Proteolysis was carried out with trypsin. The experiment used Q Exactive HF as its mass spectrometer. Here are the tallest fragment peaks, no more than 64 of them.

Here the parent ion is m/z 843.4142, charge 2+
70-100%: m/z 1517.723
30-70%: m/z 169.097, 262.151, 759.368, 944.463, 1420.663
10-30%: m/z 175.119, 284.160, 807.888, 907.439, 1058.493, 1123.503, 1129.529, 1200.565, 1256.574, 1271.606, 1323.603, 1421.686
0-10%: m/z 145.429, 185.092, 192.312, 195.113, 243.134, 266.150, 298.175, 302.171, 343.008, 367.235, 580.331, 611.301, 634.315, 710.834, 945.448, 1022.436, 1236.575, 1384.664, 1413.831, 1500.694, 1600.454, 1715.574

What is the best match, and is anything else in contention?
APPPSLTDC[Carbamidomethyl]IGTVDSR (99%)

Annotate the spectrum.
169.097 -> b2, 175.119 -> y1, 185.092 -> internal-PS, 195.113 -> internal-PP, 262.151 -> y2, 266.150 -> b3, 284.160 -> internal-SLT-H2O, 298.175 -> internal-PSL, 302.171 -> internal-SLT, 611.301 -> internal-PPSLTD, 634.315 -> y6, 710.834 -> y13^2+, 759.368 -> y14^2+, 807.888 -> y15^2+, 907.439 -> y8, 1123.503 -> y10, 1236.575 -> y11, 1323.603 -> y12, 1420.663 -> y13, 1500.694 -> y14-NH3, 1517.723 -> y14

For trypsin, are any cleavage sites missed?
Zero.

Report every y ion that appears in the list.
y1, y2, y6, y8, y10, y11, y12, y13, y14 and y15.

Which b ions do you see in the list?
b2 and b3.

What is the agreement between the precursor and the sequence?
The expected m/z is 843.4118, making the error +2.9 ppm.